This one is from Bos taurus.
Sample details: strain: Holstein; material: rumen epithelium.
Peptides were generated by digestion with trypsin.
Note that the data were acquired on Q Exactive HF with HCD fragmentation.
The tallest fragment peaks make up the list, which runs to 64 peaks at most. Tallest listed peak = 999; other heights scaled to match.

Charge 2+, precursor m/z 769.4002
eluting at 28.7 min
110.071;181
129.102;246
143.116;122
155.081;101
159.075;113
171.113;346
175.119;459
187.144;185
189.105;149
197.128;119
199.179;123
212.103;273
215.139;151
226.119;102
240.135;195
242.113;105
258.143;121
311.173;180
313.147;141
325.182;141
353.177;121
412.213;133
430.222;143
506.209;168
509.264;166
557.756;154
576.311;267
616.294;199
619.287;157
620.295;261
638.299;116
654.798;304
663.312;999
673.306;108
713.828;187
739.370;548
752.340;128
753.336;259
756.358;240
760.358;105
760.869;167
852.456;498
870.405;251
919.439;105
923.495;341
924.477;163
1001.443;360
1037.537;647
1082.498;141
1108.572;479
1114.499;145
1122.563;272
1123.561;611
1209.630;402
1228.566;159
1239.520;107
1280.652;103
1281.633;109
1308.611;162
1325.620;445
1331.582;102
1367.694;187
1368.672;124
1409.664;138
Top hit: VASATANALYSSNLR (0.99)
Modified residues: none
Calculated mass: 1536.7896 Da
Mass error: -2.5 ppm
Bond coverage: 10 of 14
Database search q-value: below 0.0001
Species: Bos taurus
Neutral mass: 1536.786 Da
What each peak is: y9 = 1037.537 | y6 = 739.370 | y7 = 852.456 | y10 = 1108.572 | y1 = 175.119 | y11 = 1209.630 | b2 = 171.113 | y8 = 923.495 | y5 = 576.311 | b3-H2O = 240.135 | y13 = 1367.694 | b4-H2O = 311.173 | b5-H2O = 412.213 | a2 = 143.116 | b3 = 258.143 | y12 = 1280.652